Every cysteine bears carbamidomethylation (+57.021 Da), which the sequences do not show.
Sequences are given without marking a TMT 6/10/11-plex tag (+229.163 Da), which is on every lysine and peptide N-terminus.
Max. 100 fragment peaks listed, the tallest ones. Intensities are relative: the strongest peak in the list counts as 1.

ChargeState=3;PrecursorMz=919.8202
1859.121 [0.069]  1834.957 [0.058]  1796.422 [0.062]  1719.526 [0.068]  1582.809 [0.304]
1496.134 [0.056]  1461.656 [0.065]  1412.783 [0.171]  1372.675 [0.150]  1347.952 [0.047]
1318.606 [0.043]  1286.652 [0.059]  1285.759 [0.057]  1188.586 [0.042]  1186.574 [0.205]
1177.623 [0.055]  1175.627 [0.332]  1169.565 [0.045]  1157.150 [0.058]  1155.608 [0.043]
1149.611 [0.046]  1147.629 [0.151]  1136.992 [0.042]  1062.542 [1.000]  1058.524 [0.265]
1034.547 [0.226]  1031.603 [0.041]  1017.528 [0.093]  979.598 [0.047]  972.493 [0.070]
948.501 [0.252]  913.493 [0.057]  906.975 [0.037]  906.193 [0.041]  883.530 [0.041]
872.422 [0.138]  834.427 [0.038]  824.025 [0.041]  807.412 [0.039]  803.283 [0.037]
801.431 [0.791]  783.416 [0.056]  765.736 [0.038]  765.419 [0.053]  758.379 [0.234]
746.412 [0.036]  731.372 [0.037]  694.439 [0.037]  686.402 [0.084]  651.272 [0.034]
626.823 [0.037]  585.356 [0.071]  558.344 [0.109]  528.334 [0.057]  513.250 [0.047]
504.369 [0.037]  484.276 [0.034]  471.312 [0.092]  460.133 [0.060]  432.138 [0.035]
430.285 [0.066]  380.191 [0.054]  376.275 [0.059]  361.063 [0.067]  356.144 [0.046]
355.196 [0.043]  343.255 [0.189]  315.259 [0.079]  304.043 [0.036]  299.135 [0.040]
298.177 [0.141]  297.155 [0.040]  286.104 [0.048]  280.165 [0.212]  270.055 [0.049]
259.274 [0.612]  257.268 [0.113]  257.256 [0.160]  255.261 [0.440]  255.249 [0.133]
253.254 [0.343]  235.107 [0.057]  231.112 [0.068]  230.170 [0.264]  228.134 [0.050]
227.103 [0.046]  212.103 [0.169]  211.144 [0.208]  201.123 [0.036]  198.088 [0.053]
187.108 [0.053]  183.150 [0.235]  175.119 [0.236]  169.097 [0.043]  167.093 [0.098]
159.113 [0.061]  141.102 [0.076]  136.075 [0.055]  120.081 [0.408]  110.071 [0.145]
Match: LQGGTDFNIPLSVQSVNPNSVADR
Confidence: high
Modified residues: only the fixed ones; Chemical formula: C116[13C]4H194N33[15N]O40; Calculated mass: 2756.4296 Da; Mass error: +3.3 ppm; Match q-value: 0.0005; From protein: LIM domain-binding protein 3 (MGAL_10B019870, A0A8B6FH76); Protein's organism: Mytilus galloprovincialis; Precursor neutral mass: 2756.439 Da; Residues whose order the peaks leave open: P10-L11, S12-V13, S15-V16, P18-D23
Peak annotations:
120.08: Imm-F
159.11: internal SV-CO
169.10: internal SV-H2O
175.12: y1+
183.15: internal IP-CO
187.11: internal SV
201.12: internal LS
211.14: internal IP
212.10: internal NP
228.13: internal NI
230.17: whole tag
280.17: internal PLS-H2O
298.18: internal PLS
299.14: internal PNS
315.26: a1+
343.26: b1+
471.31: b2+
528.33: b3+
585.36: b4+
686.40: b5+
758.38: y7+
783.42: b6-H2O+
801.43: b6+
872.42: y8+
948.50: b7+
1034.55: a8+
1058.52: y10+
1062.54: b8+
1147.63: a9+
1169.57: y11-NH3+
1175.63: b9+
1186.57: y11+
1372.68: y13+
1582.81: y15+

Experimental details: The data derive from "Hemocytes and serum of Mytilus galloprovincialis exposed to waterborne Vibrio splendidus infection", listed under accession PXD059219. Source species: Mytilus galloprovincialis. Mediterranean mussels were challenged with waterborne Vibrio splendidus for 24 hours and hemolymph proteomes were compared with unchallenged controls. Hemocytes and serum were analysed separately, each as a TMT 10-plex of 5 control and 5 infected pools, fractionated into 8 high-pH fractions. Sample details: run type: fraction series; material: hemocytes; tmt mix: 5 control and 5 Vibrio splendidus infected pools; fraction: high pH fraction 6. Enzyme: trypsin. Recorded on LTQ Orbitrap Elite.